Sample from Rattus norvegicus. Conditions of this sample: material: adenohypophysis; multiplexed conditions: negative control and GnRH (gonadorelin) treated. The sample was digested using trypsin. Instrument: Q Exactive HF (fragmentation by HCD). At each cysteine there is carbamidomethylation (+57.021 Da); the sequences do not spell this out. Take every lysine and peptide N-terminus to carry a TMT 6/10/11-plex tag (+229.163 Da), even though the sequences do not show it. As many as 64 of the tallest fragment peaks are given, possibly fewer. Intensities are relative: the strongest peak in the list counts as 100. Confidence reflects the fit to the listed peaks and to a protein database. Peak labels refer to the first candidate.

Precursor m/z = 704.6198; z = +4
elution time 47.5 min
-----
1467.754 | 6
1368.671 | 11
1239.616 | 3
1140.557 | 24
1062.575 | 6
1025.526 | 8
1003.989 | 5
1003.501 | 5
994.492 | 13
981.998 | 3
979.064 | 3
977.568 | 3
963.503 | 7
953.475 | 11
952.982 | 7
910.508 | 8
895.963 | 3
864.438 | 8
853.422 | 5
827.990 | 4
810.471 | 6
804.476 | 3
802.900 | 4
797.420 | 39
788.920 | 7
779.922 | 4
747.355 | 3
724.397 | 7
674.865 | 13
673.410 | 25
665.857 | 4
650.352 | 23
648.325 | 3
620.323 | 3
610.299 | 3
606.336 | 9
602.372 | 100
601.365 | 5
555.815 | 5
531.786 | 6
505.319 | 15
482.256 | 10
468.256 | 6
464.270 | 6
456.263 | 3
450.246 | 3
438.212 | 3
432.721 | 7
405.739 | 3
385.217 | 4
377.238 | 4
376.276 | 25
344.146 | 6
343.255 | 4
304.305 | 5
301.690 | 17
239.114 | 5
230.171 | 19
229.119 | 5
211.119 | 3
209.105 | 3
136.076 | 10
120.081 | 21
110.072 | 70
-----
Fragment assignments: 110.072 -> immonium H; 120.081 -> immonium F; 209.105 -> internal HA; 211.119 -> internal HT-CO; 229.119 -> internal ID; 230.171 -> intact tag; 239.114 -> internal HT; 301.690 -> y3^2+; 344.146 -> internal IDD; 376.276 -> y1; 377.238 -> b1; 405.739 -> y5^2+; 438.212 -> internal HTAQ; 450.246 -> y10^3+; 456.263 -> y6^2+; 464.270 -> b2; 505.319 -> y2; 555.815 -> y8^2+; 602.372 -> y3; 606.336 -> y9^2+; 650.352 -> b3; 665.857 -> y10-H2O^2+; 673.410 -> y4; 674.865 -> y10^2+; 724.397 -> y11^2+; 779.922 -> y12-H2O^2+; 788.920 -> y12^2+; 797.420 -> b4; 802.900 -> b11^2+; 810.471 -> y5; 853.422 -> b12^2+; 895.963 -> y14^2+; 910.508 -> b5; 952.982 -> b14^2+; 953.475 -> y15^2+; 994.492 -> b15-H2O^2+; 1003.501 -> b15^2+; 1025.526 -> b6; 1140.557 -> b7; 1239.616 -> b8; 1368.671 -> b9; 1467.754 -> b10
Candidate sequences:
- FSWFIDDVEVHTAQTHAPEK (99%)
Calculated mass: 2814.4383 Da
Error: +4.2 ppm
Backbone bonds with an ion: 18 of 19
Residues whose order the peaks leave open: A13-Q14